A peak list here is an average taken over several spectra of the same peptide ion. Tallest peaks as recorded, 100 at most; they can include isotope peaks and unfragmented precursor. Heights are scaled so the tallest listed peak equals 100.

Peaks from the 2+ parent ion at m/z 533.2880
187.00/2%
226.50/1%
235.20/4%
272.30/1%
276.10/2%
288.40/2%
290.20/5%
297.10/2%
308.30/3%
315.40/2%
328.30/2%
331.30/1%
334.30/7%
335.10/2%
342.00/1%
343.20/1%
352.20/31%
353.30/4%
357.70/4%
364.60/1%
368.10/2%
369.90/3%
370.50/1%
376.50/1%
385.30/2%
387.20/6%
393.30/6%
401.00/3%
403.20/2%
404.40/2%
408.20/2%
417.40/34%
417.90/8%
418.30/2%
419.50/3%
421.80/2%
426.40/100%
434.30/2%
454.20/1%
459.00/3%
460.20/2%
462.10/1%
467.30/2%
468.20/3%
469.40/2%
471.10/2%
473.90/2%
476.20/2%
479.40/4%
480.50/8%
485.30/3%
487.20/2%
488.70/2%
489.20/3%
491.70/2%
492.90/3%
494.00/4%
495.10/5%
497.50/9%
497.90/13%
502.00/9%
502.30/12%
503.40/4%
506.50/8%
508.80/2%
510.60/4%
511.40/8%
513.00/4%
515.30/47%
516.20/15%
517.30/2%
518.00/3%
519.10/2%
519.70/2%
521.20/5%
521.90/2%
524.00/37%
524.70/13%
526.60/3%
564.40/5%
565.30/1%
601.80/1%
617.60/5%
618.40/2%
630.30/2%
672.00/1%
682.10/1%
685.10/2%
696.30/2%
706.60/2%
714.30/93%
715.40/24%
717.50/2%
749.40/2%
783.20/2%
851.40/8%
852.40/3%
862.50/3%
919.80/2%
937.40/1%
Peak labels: 403.20 y4; 502.30 y5 +V; 714.30 y7 +PD; 851.40 y8 +H; 426.40 y8++; 352.20 b3 +TLH; 564.40 b5 +PD; 862.50 b8 +VAQ; 485.30 y5-NH3; 696.30 y7-H2O; 417.40 y8-H2O++; 334.30 b3-H2O; 524.00 precursor-H2O++; 353.30 b3 isotope; 503.40 y5 isotope; 565.30 b5 isotope; 715.40 y7 isotope; 852.40 y8 isotope
Best match: TLHPDVAQGK
ID confidence: 99%
PTMs: none
Molecular formula: C46H76N14O15
Monoisotopic mass: 1064.5615 Da
Matched intensity: 55%
Bonds covered: 5 of 9
Stretches of unproven order: T1-L2, P4-D5, A7-Q8, G9-K10

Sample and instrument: Organism(s): Schizosaccharomyces pombe. Fragmentation was carried out by CID. Fragment tolerance: 0.5 m/z.